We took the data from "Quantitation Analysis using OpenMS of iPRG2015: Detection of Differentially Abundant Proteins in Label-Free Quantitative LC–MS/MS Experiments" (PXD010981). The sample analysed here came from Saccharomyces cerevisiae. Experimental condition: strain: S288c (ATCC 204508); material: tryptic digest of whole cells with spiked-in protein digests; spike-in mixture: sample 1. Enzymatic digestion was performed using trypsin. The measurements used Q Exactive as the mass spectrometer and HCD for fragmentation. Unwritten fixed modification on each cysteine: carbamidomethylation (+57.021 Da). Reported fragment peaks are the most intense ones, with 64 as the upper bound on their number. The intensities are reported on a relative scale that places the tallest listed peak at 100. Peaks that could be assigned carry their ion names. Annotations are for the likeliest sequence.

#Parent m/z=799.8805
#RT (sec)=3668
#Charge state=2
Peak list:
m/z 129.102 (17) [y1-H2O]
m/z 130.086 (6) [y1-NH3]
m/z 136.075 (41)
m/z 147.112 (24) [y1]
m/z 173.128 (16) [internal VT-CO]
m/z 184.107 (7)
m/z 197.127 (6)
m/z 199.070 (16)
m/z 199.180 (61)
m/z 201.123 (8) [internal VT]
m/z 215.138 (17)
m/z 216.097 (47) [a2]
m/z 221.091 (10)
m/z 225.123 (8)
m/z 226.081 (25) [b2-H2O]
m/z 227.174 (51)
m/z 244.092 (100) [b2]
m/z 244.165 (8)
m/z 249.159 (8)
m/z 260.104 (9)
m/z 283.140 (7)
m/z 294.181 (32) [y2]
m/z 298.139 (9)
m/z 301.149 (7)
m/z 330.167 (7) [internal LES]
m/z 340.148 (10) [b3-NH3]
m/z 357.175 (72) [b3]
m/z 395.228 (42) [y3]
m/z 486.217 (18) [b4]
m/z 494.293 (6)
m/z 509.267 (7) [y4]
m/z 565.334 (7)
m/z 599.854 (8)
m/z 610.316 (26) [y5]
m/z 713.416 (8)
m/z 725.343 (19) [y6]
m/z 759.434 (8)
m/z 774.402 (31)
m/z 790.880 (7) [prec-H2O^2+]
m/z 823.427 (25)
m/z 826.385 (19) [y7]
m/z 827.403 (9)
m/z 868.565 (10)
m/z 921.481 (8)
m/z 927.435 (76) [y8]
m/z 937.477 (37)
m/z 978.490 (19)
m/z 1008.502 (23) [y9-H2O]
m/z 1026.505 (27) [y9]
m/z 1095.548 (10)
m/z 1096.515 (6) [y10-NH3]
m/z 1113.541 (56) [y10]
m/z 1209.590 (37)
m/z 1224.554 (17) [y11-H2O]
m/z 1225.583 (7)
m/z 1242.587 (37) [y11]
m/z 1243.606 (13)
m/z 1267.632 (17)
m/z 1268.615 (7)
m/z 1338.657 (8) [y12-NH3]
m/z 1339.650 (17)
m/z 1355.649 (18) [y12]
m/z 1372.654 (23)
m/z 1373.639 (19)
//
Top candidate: NELESVTTDTNTFK
Estimated probability: 99%
Mass error: -0.4 ppm; Bond coverage: 12 of 13; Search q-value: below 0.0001; Species: Saccharomyces cerevisiae; Observed mass: 1597.746 Da